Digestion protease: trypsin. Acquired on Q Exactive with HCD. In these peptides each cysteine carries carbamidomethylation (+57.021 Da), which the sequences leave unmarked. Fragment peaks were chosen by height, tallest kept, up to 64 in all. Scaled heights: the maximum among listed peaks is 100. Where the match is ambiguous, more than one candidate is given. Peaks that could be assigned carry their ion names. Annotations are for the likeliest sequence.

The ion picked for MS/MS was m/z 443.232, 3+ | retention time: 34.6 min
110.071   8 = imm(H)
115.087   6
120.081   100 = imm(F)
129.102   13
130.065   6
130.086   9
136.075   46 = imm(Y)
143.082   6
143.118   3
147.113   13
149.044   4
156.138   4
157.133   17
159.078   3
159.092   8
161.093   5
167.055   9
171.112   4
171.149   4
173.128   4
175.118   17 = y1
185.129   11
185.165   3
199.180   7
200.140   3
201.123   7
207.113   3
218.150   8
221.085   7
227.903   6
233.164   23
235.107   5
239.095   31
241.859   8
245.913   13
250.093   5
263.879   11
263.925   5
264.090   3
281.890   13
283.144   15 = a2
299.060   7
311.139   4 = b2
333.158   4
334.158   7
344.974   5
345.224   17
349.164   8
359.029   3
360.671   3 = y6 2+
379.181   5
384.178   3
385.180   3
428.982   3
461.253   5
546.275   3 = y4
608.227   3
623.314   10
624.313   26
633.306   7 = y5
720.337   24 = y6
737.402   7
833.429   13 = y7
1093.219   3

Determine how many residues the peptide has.
11 residues.

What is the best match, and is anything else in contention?
FYALLSSAHYR
Estimated probability: 99%